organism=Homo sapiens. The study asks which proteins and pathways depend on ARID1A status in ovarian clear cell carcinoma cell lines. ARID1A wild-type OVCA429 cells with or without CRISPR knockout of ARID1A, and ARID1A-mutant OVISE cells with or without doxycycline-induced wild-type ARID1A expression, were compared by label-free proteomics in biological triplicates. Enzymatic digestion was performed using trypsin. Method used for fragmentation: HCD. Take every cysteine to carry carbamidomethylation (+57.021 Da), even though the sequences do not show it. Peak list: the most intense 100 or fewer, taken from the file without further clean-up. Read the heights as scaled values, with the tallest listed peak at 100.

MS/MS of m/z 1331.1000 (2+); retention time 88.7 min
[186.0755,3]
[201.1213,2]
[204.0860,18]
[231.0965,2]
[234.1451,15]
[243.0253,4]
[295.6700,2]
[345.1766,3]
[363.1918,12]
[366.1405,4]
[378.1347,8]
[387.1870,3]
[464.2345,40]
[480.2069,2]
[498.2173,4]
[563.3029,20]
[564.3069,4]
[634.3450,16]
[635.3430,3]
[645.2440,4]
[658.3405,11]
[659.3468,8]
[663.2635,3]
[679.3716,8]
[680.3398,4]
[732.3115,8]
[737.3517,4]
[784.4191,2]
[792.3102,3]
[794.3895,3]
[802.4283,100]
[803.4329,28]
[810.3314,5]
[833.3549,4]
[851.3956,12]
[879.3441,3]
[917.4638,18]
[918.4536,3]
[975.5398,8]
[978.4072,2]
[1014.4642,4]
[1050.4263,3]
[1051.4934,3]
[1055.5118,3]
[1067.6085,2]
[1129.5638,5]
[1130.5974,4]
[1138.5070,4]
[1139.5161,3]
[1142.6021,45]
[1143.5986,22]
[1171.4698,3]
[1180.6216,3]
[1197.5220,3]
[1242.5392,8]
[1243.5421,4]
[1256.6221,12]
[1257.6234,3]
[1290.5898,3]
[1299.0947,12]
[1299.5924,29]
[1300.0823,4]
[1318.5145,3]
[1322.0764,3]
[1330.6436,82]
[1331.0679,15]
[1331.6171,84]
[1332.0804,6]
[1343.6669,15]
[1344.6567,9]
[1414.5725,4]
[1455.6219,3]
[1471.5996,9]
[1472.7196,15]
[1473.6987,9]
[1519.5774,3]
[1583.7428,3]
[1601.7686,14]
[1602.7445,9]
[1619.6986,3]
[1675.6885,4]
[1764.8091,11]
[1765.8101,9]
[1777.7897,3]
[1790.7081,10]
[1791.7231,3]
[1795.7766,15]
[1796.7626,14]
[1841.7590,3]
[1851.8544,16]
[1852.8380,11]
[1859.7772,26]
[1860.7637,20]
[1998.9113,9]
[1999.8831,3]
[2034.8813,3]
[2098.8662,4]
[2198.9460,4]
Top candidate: GEVTEM(+15.99)FSYEESNPKDPAAVTESK (99%)
Theoretical neutral mass: 2660.1800 Da
Matched intensity: 54%
Precursor neutral mass: 2660.185 Da
Order not fixed by the main ion series: G1-T4, E5-M6, P14-K15, P17-A18, S23-K24
Annotated peaks:
internal VT 201.1213
internal TE 231.0965
y2 234.1451
y3-H2O 345.1766
y3 363.1918
internal TEM(+15.99) 378.1347
b4 387.1870
y4 464.2345
b5-H2O 498.2173
y5 563.3029
y5 isotope 564.3069
y6 634.3450
y6 isotope 635.3430
b6-H2O 645.2440
b6 663.2635
y8-H2O 784.4191
b7-H2O 792.3102
y8 802.4283
y8 isotope 803.4329
b7 810.3314
b8-H2O 879.3441
y9 917.4638
y11 1142.6021
y11 isotope 1143.5986
b10-H2O 1171.4698
y12 1256.6221
y12 isotope 1257.6234
parent-CH4SO^2 1299.0947
parent-CH4SO^2 isotope 1299.5924
b11 1318.5145
parent-H2O^2 1322.0764
y13 1343.6669
y14 1472.7196
b13 1519.5774
y15-H2O 1583.7428
y15 1601.7686
y16 1764.8091
y16 isotope 1765.8101
b16-H2O 1841.7590
y17 1851.8544
b16 1859.7772
y18 1998.9113
b19-CH4SO 2034.8813
b19 2098.8662